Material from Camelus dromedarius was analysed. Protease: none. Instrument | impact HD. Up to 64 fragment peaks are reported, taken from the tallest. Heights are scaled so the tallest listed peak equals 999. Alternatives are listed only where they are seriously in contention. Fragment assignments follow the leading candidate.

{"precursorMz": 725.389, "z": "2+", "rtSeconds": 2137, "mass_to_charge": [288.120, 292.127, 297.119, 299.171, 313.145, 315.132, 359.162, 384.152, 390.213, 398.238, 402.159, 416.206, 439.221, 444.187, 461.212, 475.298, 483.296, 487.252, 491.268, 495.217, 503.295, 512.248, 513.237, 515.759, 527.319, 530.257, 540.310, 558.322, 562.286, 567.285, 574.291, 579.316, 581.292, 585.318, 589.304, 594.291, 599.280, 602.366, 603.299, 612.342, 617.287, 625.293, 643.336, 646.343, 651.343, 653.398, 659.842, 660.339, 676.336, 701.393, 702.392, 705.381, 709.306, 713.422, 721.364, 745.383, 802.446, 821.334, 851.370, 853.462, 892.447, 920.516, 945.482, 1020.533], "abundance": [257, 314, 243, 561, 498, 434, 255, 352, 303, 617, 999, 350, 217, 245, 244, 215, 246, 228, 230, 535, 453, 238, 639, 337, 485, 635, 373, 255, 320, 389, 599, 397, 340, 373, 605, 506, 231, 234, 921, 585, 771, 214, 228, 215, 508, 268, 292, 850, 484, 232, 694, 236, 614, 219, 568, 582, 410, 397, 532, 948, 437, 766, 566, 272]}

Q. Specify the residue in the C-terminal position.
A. L/I, leucine or isoleucine.

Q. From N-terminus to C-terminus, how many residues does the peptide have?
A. It contains 14 residues.

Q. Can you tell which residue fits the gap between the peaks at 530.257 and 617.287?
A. The gap comes to 87.030. The residue that fits is serine (S), residue mass 87.032.

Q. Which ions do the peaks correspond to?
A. 558.322 = y(6) | 705.381 = y(7) | 920.516 = y(9) | 646.343 = y(12)^2+ | 288.120 = b(3) | 402.159 = b(4) | 530.257 = b(5) | 617.287 = b(6) | 745.383 = b(7) | 892.447 = b(8) | 603.299 = b(12)^2+ | 659.842 = b(13)^2+ | 384.152 = b(4)-H2O | 512.248 = b(5)-H2O | 513.237 = b(5)-NH3 | 599.280 = b(6)-H2O | 594.291 = b(12)-H2O^2+ | 299.171 = int. NAI

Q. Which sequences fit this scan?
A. GTENKSKFGANAIL
Estimated probability: 0.99
Not ruled out: none

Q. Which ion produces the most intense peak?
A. The signal at m/z 402.159 corresponds to b(4), namely the first 4 residues (GTEN), charge 1+.